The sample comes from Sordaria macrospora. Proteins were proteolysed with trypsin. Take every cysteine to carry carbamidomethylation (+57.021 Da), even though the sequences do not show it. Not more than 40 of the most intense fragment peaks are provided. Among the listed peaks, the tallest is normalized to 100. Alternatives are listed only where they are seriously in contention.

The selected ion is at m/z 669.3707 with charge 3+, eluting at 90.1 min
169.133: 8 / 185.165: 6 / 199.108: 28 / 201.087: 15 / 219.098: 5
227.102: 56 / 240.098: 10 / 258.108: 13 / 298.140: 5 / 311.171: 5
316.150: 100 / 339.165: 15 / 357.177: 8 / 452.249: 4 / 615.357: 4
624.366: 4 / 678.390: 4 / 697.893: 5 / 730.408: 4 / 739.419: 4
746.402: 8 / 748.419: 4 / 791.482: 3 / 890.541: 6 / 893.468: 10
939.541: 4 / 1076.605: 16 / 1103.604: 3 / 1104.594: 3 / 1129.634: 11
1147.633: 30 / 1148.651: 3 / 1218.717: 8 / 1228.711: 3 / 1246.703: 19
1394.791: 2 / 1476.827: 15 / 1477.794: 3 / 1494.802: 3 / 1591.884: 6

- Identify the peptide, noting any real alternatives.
  EQVIKDLLHAVFTPVPEA (prob. 0.99)

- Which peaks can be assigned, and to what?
  - 316.150: y3
- 227.102: internal-PE
- 1147.633: b10
- 199.108: internal-TP
- 1246.703: b11
- 1076.605: b9
- 339.165: b3-H2O
- 1476.827: b13-H2O
- 201.087: y2-H2O
- 258.108: b2
- 1129.634: b10-H2O
- 240.098: b2-H2O
- 1218.717: a11
- 357.177: b3
- 1591.884: b14
- 298.140: y3-H2O
- 219.098: y2
- 615.357: b11-NH3++
- 739.419: b13-NH3++
- 452.249: b4-H2O
- 939.541: b8
- 1494.802: b13
- 1477.794: b13-NH3
- 1228.711: b11-H2O